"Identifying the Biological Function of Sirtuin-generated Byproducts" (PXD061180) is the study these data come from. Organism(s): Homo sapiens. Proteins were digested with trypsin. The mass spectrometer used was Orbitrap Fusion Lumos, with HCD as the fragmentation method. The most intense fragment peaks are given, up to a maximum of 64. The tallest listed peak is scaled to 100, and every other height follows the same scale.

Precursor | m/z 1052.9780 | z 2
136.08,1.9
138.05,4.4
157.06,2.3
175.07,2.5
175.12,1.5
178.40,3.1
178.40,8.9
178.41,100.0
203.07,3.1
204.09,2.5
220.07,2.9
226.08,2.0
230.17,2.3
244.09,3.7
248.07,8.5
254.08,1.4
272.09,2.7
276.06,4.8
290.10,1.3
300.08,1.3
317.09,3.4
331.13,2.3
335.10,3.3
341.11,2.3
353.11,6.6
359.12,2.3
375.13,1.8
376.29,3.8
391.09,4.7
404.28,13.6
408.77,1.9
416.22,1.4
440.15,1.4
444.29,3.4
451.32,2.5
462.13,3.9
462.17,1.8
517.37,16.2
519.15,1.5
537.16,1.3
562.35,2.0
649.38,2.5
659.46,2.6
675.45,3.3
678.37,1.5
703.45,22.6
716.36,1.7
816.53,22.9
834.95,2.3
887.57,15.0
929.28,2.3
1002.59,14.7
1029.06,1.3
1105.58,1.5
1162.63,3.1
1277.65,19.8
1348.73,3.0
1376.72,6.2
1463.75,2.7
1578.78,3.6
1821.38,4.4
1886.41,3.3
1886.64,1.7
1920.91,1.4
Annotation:
mz,ion
353.11,y3 +C(cam)SS
440.15,y4 +S
404.28,b1 +(tmtpro)-V
517.37,b2 +L
703.45,b3 +W
816.53,b4 +L
887.57,b5 +A
1002.59,b6 +D
1162.63,b7 +C(cam)
1277.65,b8 +D
1376.72,b9 +V
1463.75,b10 +S
1578.78,b11 +D
175.07,y2-H2O
335.10,y3-H2O
376.29,a1
675.45,a3
1348.73,a9
203.07,int. SD
220.07,int. SC(cam)-CO
248.07,int. SC(cam)
272.09,int. SDS-H2O
276.06,int. DC(cam)
290.10,int. SDS
375.13,int. C(cam)DV
391.09,int. DC(cam)D
462.13,int. ADC(cam)D
462.17,int. C(cam)DVS
Best hit: (tmtpro)-VLWLADC(cam)DVSDSSC(cam)SS
P(correct): 99%
PTMs: a TMTpro tag on the N-terminus, carbamidomethylation on C7 and carbamidomethylation on C14
Chemical formula: C81[13C]7H138N20[15N]2O33S2
Monoisotopic mass: 2103.9414 Da
Matched intensity: 52%
Cleavages seen: 13 of 15
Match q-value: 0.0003
Protein's organism: Homo sapiens
Specificity: one end was not made by the enzyme